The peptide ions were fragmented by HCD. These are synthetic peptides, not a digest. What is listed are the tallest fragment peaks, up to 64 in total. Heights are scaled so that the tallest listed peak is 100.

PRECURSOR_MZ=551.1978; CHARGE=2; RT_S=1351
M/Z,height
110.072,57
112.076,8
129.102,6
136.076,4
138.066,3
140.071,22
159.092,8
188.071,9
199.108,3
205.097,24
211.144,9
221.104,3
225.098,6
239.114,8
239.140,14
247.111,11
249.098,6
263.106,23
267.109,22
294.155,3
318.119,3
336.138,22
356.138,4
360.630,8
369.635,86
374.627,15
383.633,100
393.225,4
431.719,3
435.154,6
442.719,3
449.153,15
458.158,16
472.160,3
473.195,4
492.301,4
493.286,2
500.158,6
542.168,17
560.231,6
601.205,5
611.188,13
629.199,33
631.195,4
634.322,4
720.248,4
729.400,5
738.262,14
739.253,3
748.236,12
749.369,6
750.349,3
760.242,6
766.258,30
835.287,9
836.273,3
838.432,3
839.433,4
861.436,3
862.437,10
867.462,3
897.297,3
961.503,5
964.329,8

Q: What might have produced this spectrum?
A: HEC(+57.02)DSHMW 0.99

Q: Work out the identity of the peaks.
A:
y_1	205.097
y_2	336.138
y_3	473.195
y_4	560.231
y_6	835.287
y_7	964.329
b_2	267.109
b_4	542.168
b_5	629.199
b_6	766.258
b_6++	383.633
b_7	897.297
b_7++	449.153
b_2-H2O	249.098
b_5-H2O	611.188
b_6-H2O++	374.627
a_2	239.114
a_5	601.205
a_6	738.262
internal-SH	225.098
internal-SHM	356.138
internal-C(+57.02)DSH	500.158
imm(H)	110.072
imm(W)	159.092

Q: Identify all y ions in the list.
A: y1, y2, y3, y4, y6 and y7.

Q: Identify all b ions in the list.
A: b2, b4, b5, b6 and b7.

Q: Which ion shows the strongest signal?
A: Ion: b_6++. m/z: 383.633. Corresponds to the first 6 residues (HECDSH), charge 2+.